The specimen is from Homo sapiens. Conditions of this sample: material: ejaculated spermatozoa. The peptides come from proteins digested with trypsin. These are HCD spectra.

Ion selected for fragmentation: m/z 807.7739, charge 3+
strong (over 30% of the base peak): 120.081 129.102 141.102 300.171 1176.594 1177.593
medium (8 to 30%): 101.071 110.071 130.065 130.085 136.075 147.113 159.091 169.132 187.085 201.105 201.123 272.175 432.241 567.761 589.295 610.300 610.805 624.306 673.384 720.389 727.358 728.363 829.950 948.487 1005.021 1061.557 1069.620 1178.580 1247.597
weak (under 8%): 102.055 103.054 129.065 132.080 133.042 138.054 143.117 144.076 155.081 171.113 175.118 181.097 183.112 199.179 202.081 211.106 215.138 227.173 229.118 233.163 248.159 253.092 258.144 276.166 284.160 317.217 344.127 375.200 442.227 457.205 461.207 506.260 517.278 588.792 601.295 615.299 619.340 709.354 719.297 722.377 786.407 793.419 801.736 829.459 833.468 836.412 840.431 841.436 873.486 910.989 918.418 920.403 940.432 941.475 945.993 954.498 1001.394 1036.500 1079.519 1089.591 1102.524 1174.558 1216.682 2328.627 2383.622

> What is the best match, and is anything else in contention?
LWLTSYPSEKFPVSILQN[Deamidated]GIK
Confidence in the match: 99%

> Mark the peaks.
  147.113 y1
  317.217 y3
  432.241 y4
  673.384 y6
  873.486 y8
  1069.620 y10
  1216.682 y11
  829.459 y15^2+
  910.989 y16^2+
  954.498 y17^2+
  1005.021 y18^2+
  1061.557 y19^2+
  300.171 b2
  948.487 b8
  129.102 y1-H2O
  130.085 y1-NH3
  945.993 y17-NH3^2+
  272.175 a2
  284.160 internal PVS
  442.227 internal PSEK
  589.295 internal PSEKF
  101.071 imm. Q
  102.055 imm. E
  120.081 imm. F
  136.075 imm. Y
  159.091 imm. W